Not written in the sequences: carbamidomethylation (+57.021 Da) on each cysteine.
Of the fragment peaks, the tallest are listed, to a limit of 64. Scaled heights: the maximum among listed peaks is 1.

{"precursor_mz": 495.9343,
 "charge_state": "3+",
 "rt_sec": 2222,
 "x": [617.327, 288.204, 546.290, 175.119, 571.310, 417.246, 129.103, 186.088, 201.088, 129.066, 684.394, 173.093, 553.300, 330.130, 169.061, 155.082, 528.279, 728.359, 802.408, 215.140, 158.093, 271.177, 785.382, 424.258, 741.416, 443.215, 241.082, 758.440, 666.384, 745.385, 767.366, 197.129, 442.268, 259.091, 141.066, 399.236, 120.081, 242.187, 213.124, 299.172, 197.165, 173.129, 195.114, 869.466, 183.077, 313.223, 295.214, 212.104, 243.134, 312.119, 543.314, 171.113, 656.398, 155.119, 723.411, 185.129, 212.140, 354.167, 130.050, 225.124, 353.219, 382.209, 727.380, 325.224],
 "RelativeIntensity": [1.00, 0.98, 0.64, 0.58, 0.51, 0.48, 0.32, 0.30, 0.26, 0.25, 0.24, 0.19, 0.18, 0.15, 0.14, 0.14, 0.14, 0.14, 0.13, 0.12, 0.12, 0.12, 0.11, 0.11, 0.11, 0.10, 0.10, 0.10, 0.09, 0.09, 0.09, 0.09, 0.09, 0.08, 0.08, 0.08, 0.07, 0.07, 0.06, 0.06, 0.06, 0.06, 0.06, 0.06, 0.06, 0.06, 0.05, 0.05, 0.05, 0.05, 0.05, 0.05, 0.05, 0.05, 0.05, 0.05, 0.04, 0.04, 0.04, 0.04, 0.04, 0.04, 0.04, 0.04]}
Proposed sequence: KLAEELGQAEELR
Estimated confidence: confident
Formula: C63H108N18O23
Share of listed intensity explained: 81%
Neutral mass: 1484.781 Da
Residues the ladder does not order: K1-L2
Peak annotations:
158.093	y1-NH3
171.113	int(LG)
173.093	int(AE-CO)
175.119	y1
183.077	int(AE-H2O)
185.129	int(LA)
186.088	int(GQ)
201.088	int(AE)
213.124	b4-NH3^2+
215.140	int(EL-CO)
225.124	int(EL-H2O)
241.082	int(EE-H2O)
242.187	b2
243.134	int(EL)
259.091	int(EE)
271.177	y2-NH3
288.204	y2
295.214	b3-H2O
299.172	int(LGQ)
312.119	int(AEE-H2O)
313.223	b3
330.130	int(AEE)
399.236	y3-H2O
417.246	y3
424.258	b4-H2O
442.268	b4
443.215	int(LAEE)
528.279	y4-H2O
543.314	a5
546.290	y4
553.300	b5-H2O
571.310	b5
617.327	y5
656.398	a6
666.384	b6-H2O
684.394	b6
723.411	b7-H2O
727.380	y6-H2O
728.359	y6-NH3
741.416	b7
745.385	y6
785.382	y7-NH3
802.408	y7

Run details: Sample species: Homo sapiens. Peptide fragmentation: HCD.